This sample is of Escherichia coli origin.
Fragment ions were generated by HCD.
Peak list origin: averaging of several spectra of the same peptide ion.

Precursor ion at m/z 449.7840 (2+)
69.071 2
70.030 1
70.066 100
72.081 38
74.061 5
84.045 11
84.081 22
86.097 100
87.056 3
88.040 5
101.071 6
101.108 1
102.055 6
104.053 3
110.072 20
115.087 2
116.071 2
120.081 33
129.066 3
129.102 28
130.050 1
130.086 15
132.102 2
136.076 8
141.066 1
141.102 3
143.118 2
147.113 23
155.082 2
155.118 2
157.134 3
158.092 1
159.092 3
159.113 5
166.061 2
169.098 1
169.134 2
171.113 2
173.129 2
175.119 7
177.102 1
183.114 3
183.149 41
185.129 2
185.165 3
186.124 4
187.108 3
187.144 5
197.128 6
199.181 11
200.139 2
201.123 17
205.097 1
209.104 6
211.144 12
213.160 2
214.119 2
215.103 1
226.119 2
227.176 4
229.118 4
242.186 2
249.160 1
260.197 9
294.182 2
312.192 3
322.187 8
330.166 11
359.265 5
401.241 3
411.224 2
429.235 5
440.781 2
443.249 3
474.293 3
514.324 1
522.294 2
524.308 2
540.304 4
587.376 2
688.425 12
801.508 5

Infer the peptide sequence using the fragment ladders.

The neutral mass calculated from the precursor m/z 449.7840 and charge 2+ is 897.553 Da.

The y series goes from the C-terminus, and its starting value is water plus a proton (19.018):
y1 147.113: +128.095 = K
y2 260.197: +113.084 = L/I
y3 359.265: +99.068 = V
y4 474.293: +115.028 = D
y5 587.376: +113.083 = L/I
y6 688.425: +101.049 = T
y7 801.508: +113.083 = L/I
Delta (MH+ - last y): 97.05 = P

From the N-terminus, the b series, with one proton (1.007) as its origin:
b2 211.144: +210.137 = possibly L/I + P (order not shown)
b3 312.192: +101.048 = T
b5 540.304: +228.112 = possibly D + L/I, or E + V, or M + P (order not shown)
End of the b ladder to MH+ - H2O: 340.25 = a gap of unknown composition

Match: PLTLDVLK, calculated mass 897.554 Da. Note that the steps do not separate L from I.

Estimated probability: 99%
Assignments: 147.11 y1 | 260.20 y2 | 359.27 y3 | 474.29 y4 | 587.38 y5 | 688.43 y6 | 801.51 y7 | 211.14 b2 | 312.19 b3 | 540.30 b5 | 129.10 y1-H2O | 130.09 y1-NH3 | 242.19 y2-H2O | 522.29 b5-H2O | 183.15 a2 | 440.78 precursor-H2O^2 | 185.17 internal VL-CO | 187.11 internal DV-CO | 201.12 internal LD-CO | 213.16 internal VL | 215.10 internal DV | 229.12 internal LD | 330.17 internal TLD | 429.24 internal TLDV | 443.25 internal LTLD | 70.07 imm P | 72.08 imm V | 74.06 imm T | 84.08 imm K-NH3 | 86.10 imm L/I | 88.04 imm D | 101.11 imm K